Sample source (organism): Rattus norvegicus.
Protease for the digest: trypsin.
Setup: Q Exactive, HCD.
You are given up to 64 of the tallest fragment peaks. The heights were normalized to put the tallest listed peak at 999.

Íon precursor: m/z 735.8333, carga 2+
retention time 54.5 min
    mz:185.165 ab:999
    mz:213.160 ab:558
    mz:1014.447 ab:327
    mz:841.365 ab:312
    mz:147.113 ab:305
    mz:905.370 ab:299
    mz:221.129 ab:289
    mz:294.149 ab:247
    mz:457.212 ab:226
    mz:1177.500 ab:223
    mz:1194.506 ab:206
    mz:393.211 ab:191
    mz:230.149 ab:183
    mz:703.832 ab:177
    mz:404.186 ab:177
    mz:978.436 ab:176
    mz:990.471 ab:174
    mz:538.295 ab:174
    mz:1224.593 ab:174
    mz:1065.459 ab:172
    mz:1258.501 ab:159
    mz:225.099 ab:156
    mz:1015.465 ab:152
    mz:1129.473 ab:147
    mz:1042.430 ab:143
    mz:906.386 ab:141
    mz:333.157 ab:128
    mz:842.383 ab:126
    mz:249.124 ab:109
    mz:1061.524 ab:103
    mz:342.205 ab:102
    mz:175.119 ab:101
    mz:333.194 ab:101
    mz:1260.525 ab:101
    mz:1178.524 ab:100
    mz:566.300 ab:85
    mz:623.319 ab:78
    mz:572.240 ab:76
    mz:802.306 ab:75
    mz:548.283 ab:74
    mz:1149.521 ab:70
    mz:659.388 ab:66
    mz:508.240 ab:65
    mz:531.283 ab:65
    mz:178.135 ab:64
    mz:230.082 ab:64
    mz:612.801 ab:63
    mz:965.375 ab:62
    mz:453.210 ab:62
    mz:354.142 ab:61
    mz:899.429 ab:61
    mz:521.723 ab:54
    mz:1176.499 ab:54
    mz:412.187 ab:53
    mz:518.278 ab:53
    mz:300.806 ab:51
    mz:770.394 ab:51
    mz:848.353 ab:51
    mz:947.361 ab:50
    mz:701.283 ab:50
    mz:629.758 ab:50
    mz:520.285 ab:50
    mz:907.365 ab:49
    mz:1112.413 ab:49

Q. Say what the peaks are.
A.
147.113 → y1 +K
294.149 → y2 +M[Oxidation]
457.212 → y3 +Y
572.240 → y4 +D
701.283 → y5 +E
848.353 → y6 +F
905.370 → y7 +G
1042.430 → y8 +H
521.723 → y8^2
1129.473 → y9 +S
1258.501 → y10 +E
629.758 → y10^2
213.160 → b2 +LV
342.205 → b3 +E
566.300 → b5 +SH
623.319 → b6 +G
770.394 → b7 +F
899.429 → b8 +E
1014.447 → b9 +D
1177.500 → b10 +Y
230.149 → y2-CH4SO
393.211 → y3-CH4SO
508.240 → y4-CH4SO
978.436 → y8-CH4SO
1065.459 → y9-CH4SO
1194.506 → y10-CH4SO
548.283 → b5-H2O
185.165 → a2
538.295 → a5
1149.521 → a10
703.832 → parent-CH4SO^2
225.099 → SH internal
354.142 → ESH internal
453.210 → VESH internal

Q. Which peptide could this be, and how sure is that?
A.
- LVESHGFEDYM[Oxidation]K (confidence 0.99)

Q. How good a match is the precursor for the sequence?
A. By calculation the m/z is 735.8321, which means an error of +1.6 ppm.